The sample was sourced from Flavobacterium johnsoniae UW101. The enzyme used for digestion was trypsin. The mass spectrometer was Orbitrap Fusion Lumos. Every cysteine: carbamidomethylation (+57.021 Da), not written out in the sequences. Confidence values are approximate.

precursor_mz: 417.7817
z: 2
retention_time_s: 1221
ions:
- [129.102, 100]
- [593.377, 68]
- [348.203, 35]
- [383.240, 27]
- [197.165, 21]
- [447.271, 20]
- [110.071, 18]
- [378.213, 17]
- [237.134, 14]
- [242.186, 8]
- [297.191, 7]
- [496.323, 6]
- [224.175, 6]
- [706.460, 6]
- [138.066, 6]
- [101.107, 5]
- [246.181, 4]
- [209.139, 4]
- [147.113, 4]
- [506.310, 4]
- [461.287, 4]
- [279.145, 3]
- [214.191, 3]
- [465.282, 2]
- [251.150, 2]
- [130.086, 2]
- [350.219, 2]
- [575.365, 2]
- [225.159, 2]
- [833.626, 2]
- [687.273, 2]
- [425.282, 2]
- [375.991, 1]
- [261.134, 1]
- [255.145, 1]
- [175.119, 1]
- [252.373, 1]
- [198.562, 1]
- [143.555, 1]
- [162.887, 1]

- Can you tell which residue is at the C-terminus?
  K, that is, lysine.

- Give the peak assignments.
  147.113 → y1 +K
246.181 → y2 +V
383.240 → y3 +H
496.323 → y4 +L
593.377 → y5 +P
297.191 → y5(2+)
706.460 → y6 +I
242.186 → b2 +KI
129.102 → y1-18
130.086 → y1-17
224.175 → b2-18
225.159 → b2-17
101.107 → a1
214.191 → a2
348.203 → internal PLH
350.219 → internal LHV
447.271 → internal PLHV
461.287 → internal IPLH
110.071 → imm. H

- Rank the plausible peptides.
  KIPLHVK - 0.99

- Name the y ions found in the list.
  y1, y2, y3, y4, y5 and y6.

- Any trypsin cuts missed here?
  Cleavage did not occur after K1; the total is 1.

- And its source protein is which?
  Secretion system C-terminal sorting domain-containing protein (Fjoh_3296, A5FEQ3), residues 439 to 445.

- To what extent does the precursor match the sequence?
  The calculated m/z comes out at 417.7816, for an error of +0.2 ppm.